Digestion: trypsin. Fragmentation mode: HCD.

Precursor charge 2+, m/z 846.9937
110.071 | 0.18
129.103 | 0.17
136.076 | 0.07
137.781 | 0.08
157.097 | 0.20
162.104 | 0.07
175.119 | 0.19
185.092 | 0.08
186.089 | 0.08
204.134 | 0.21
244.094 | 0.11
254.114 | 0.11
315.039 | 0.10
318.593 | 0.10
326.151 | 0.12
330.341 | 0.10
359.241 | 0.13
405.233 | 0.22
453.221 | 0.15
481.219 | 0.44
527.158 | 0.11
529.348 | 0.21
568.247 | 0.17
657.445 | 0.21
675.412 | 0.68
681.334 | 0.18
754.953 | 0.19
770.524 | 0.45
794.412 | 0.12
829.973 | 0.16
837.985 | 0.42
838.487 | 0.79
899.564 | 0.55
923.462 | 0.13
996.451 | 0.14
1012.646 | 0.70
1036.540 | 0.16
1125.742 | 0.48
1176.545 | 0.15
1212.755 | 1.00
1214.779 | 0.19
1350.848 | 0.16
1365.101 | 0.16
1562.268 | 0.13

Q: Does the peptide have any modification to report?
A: No, none.

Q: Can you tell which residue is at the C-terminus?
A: Arginine [R].

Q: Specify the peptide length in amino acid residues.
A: The peptide has 16 residues.

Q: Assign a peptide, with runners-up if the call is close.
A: {"GQSAHSLLEIKAVALR": "almost certain"}

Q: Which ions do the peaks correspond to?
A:
175.119: y1
359.241: y3
529.348: y5
657.445: y6
770.524: y7
899.564: y8
1012.646: y9
1125.742: y10
1212.755: y11
675.412: y12^2
186.089: b2
481.219: b5
568.247: b6
681.334: b7
794.412: b8
923.462: b9
1036.540: b10
326.151: b4-18
453.221: b9-18^2
837.985: p-18^2
838.487: p-17^2
110.071: imm H

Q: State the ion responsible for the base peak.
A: m/z 1212.755: y11, the last 11 residues (SLLEIKAVALR), charge 1+.

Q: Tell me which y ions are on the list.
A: y1, y3, y5, y6, y7, y8, y9, y10, y11 and y12.

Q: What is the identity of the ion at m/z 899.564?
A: Peak m/z 899.564 -> y8: the last 8 residues (EIKAVALR), charge 1+.

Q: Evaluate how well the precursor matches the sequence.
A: With a calculated m/z of 846.9914, the error comes to +2.7 ppm.